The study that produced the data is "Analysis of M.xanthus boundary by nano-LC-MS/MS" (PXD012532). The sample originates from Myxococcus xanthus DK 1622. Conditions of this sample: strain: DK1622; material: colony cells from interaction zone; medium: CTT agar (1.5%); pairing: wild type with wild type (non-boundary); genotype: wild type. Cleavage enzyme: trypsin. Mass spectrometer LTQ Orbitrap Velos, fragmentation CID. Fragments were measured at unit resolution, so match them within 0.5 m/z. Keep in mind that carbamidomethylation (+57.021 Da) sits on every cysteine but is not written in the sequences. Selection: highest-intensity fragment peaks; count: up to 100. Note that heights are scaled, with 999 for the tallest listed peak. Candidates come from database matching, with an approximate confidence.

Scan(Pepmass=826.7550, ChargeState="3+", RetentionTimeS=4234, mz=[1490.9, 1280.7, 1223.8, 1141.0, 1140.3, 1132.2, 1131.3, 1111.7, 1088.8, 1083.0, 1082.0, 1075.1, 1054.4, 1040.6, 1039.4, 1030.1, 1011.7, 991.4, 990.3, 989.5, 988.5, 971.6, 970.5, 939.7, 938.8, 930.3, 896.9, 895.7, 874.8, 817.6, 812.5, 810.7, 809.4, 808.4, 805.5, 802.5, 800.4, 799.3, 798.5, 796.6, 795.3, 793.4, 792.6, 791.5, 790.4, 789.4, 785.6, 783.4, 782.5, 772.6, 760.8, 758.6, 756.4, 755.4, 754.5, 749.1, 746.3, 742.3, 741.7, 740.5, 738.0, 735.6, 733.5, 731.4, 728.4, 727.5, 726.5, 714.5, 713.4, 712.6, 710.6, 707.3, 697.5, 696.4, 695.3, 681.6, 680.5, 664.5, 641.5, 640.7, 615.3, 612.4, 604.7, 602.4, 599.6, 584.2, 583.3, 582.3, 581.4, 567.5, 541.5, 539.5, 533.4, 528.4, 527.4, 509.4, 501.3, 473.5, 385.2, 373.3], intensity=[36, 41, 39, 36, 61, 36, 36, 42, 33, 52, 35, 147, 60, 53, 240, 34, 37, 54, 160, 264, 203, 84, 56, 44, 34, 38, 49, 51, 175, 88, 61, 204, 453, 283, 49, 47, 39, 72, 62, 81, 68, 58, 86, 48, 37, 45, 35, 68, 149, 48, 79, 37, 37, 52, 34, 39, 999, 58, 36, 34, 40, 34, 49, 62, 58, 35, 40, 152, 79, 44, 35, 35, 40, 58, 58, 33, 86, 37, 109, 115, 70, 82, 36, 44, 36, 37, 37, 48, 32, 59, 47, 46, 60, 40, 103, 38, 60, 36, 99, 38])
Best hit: AQMAVTESGIPIGPDAPHGYIPEK (0.99)
Precursor error: +6.9 ppm; Matched intensity: 40%; Bonds covered: 10 of 23; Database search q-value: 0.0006; Protein's organism: Myxococcus xanthus
Matched peaks: 373.3 y3; 612.4 y11++; 1280.7 y12; 640.7 y12++; 1490.9 y14; 746.3 y14++; 802.5 y15++; 874.8 y17++; 989.5 y19++; 1039.4 y20++; 1140.3 y22++; 501.3 b5; 602.4 b6; 731.4 b7; 988.5 b10; 385.2 b4-NH3; 713.4 b7-H2O; 970.5 b10-H2O; 809.4 b17-H2O++